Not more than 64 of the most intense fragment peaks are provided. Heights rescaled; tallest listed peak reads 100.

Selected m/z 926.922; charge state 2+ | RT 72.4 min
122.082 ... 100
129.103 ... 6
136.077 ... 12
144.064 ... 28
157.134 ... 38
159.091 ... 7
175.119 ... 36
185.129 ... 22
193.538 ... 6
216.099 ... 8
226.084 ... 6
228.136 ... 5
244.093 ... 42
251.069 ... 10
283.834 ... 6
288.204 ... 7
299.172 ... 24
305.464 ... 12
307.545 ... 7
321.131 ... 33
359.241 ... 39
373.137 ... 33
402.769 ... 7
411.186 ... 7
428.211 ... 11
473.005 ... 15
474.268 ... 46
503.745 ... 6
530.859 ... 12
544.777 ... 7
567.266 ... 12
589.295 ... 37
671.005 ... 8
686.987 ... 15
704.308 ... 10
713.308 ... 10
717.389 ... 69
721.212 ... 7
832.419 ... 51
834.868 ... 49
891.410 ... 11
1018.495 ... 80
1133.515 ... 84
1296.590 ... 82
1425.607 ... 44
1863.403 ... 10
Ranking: {"ALNEEYDWDKDDALR": "99%"}
Neutral mass: 1851.829 Da
Matched peaks:
m/z 1133.515: y9
m/z 1296.590: y10
m/z 1018.495: y8
m/z 717.389: y6
m/z 832.419: y7
m/z 834.868: y13 2+
m/z 474.268: y4
m/z 244.093: int(NE)
m/z 359.241: y3
m/z 157.134: a2
m/z 589.295: y5
m/z 175.119: y1
m/z 373.137: int(NEE)
m/z 299.172: b3
m/z 185.129: b2
m/z 136.077: imm Y
m/z 567.266: y9 2+
m/z 428.211: b4
m/z 891.410: y14 2+
m/z 704.308: y11-H2O 2+
m/z 216.099: int(NE-CO)
m/z 411.186: b4-NH3
m/z 288.204: y2
m/z 159.091: imm W
m/z 226.084: int(NE-H2O)
m/z 228.136: int(LN)

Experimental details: Taxonomy: Paramecium tetraurelia. Recorded for this sample: material: whole-cell extract; time: beginning of sexual cycle (meiosis); medium: WGP medium, then starved; extract: anti-FLAG immunoprecipitate. The proteins had been digested by trypsin. Analysis was carried out on Q Exactive.